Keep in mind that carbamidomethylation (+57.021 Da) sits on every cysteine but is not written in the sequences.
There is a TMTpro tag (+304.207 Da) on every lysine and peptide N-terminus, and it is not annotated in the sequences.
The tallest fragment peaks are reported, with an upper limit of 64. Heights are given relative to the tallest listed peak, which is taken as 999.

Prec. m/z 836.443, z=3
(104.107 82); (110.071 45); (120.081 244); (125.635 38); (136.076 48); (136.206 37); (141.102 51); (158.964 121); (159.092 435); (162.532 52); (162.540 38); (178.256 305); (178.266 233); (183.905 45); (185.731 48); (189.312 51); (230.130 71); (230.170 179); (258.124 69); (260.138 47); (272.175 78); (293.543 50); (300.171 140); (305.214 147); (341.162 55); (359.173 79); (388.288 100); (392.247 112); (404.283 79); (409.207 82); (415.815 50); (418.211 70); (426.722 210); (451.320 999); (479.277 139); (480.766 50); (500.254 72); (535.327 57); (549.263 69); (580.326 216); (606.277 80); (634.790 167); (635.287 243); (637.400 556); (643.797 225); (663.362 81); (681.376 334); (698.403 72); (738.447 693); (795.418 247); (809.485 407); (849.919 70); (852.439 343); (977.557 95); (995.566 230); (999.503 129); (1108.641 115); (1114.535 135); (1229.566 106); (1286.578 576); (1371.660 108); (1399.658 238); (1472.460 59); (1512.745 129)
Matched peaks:
ion	m/z
y1	451.320
y2	637.400
y3	738.447
y4	809.485
y5	995.566
y6	1108.641
b1	392.247
b2	479.277
b3	580.326
b4	681.376
b5	795.418
b6	852.439
b7	999.503
b8	1114.535
b9	1229.566
b10	1286.578
b11	1399.658
b12	1512.745
y5-H2O	977.557
b4-H2O	663.362
WA-CO internal	230.130
WA internal	258.124
IW-CO internal	272.175
IW internal	300.171
WAT-H2O internal	341.162
WAT internal	359.173
imm F	120.081
imm W	159.092
tag ion	305.214
Proposed peptide: SSTTNGFDDGIIWATWK - confident
Theoretical neutral mass: 2506.2989 Da | Protein: Fibrinogen gamma chain (Fgg, Q8VCM7) | Residues: 382-398 | Neutral mass: 2506.307 Da | Order taken from the database: none

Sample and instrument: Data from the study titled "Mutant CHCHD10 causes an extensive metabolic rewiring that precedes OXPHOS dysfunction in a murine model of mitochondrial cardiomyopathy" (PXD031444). Taxonomy: Mus musculus. Conditions of this sample: material: heart. The proteins were cleaved with trypsin. Acquisition: HCD on Orbitrap Fusion Lumos.